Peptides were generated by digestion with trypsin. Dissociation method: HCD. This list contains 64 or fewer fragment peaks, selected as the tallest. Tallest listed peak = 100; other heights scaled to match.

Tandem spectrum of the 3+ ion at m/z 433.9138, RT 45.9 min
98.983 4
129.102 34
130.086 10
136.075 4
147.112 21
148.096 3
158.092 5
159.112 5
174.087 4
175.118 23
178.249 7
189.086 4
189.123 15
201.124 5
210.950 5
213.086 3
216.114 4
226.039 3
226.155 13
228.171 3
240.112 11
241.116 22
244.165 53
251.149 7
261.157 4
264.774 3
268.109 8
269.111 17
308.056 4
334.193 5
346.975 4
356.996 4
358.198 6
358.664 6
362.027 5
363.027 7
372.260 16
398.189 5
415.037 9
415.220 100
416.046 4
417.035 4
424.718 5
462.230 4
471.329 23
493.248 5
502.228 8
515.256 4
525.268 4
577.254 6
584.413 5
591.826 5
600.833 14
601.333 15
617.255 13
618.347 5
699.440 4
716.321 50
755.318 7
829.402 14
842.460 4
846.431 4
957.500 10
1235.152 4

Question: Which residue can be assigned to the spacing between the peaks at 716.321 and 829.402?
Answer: Spacing 113.081 -> leucine or isoleucine (L/I), residue mass 113.084.

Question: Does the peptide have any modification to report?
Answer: No, nothing to report.

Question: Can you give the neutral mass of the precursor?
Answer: It is 1298.720 Da, since (m/z − 1.00728) × 3 gives that value.

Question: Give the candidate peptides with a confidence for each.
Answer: {"VDRETDIVKPK": 0.99}

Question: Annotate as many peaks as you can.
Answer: 129.102 = y1-H2O, 130.086 = y1-NH3, 147.112 = y1, 226.155 = y2-H2O, 244.165 = y2, 358.664 = b6++, 372.260 = y3, 471.329 = y4, 502.228 = int(DRET), 584.413 = y5, 591.826 = y10-H2O++, 600.833 = y10++, 601.333 = y10++ iso1, 699.440 = y6, 716.321 = b6, 829.402 = b7